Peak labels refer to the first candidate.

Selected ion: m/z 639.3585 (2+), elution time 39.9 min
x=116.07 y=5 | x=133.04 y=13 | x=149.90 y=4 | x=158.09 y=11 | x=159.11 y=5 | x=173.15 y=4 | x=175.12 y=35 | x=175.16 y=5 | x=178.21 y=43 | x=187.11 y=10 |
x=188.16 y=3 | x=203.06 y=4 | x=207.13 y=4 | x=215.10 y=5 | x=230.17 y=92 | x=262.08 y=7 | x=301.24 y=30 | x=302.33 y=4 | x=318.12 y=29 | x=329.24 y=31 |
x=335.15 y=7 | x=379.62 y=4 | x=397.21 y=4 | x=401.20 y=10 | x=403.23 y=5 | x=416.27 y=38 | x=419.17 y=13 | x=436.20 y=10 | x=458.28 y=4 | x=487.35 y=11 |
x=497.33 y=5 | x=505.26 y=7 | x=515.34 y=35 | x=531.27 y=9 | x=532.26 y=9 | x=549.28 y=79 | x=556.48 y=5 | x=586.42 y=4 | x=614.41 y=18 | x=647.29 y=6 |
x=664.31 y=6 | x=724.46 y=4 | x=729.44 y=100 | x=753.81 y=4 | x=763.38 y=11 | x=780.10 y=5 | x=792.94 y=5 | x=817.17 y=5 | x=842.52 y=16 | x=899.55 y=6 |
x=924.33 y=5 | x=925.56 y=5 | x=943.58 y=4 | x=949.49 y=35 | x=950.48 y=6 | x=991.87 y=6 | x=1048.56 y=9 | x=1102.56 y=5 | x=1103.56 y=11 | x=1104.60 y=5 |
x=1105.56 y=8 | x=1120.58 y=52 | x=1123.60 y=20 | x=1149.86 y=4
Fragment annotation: y_1 +R 175.12; y_2 +C[Carbamidomethyl] 335.15; y_3 +T 436.20; y_4 +L 549.28; y_5 +D 664.31; y_6 +V 763.38; y_8 +SV 949.49; b_1 +[TMT6plex]-V 329.24; b_2 +S 416.27; b_3 +V 515.34; b_4 +V 614.41; b_5 +D 729.44; b_6 +L 842.52; b_7 +T 943.58; y_1-17 158.09; y_2-17 318.12; y_3-17 419.17; y_4-18 531.27; y_4-17 532.26; y_5-17 647.29; b_3-18 497.33; b_7-18 925.56; a_1 301.24; a_3 487.35; a_4 586.42; SV-28 internal 159.11; SV internal 187.11; VD internal 215.10; TC[Carbamidomethyl] internal 262.08; SVVD internal 401.20; immonium C(cam) 133.04; whole tag 230.17
Candidates: {"[TMT6plex]-VSVVDLTC[Carbamidomethyl]R": "99%"}
Formula: C51[13C]4H97N14[15N]O17S
Precursor mass error: +1.0 ppm
Matched intensity: 72%
Neutral mass: 1276.702 Da
Cleavage: one end was not made by the enzyme

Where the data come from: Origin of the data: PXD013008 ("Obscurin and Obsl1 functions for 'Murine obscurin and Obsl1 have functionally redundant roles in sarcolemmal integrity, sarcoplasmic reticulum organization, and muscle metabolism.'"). The sample material stems from Mus musculus. Digestion protease: trypsin. The instrument in this experiment was LTQ Orbitrap Elite; ions were fragmented by HCD.